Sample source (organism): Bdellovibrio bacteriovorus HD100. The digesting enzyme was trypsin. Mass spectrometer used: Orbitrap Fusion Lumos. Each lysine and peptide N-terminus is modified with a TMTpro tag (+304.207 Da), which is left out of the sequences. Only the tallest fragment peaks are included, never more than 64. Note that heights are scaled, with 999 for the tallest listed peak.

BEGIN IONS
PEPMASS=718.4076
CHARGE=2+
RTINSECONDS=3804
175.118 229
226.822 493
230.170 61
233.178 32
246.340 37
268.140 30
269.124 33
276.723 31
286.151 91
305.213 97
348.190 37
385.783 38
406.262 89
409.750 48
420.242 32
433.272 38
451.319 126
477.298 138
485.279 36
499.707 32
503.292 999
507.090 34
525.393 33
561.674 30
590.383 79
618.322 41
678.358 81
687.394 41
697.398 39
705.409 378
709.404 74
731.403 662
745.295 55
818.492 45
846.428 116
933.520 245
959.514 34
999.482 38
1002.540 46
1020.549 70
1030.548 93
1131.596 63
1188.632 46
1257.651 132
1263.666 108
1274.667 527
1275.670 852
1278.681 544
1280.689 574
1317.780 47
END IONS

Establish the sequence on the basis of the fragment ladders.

Taking the precursor at m/z 718.4076 with its charge of 2+, we get a neutral mass of 1434.801 Da.

y ions read from the C-terminal end; the starting point is water plus a proton (19.018):
y1 175.118: +156.100 = R
y? 503.292: +328.174 = a gap (residues unknown)
y? 618.322: +115.030 = D
y? 731.403: +113.081 = L/I
y? 846.428: +115.025 = D
y? 959.514: +113.086 = L/I
y? 1030.548: +71.034 = A
From: last y ion; to: whole peptide (MH+); difference: 405.26 = T with the terminal +304.21

The b ladder begins at 1.007 (a proton) and is read from the N-terminus:
b1 406.262: +405.255 = T with the terminal +304.21
b2 477.298: +71.036 = A
b3 590.383: +113.085 = L/I
b4 705.409: +115.026 = D
b5 818.492: +113.083 = L/I
b6 933.520: +115.028 = D
b7 1020.549: +87.029 = S
From the last b ion up to MH+ less water: 397.25 = a gap (residues unknown)

The complement of y 175.118 lies 241.15 from b 1020.549: perhaps L/I + Q (order unknown)

Sequence with mass gaps: TALDLDS(241.15 Da)R. L = Leu or Ile.

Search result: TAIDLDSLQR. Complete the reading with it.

- LQ: calculated 241.143, observed 241.15
Whole peptide: calculated 1434.800 Da, measured 1434.801.

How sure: 99%
Peak labels: 175.118 = y1 +R, 503.292 = y4 +SLQ, 618.322 = y5 +D, 731.403 = y6 +L, 846.428 = y7 +D, 959.514 = y8 +I, 1030.548 = y9 +A, 406.262 = b1 +T, 477.298 = b2 +A, 590.383 = b3 +I, 705.409 = b4 +D, 818.492 = b5 +L, 933.520 = b6 +D, 1020.549 = b7 +S, 286.151 = y2-17, 485.279 = y4-18, 687.394 = b4-18, 1002.540 = b7-18, 709.404 = precursor-18(2+), 305.213 = cleaved tag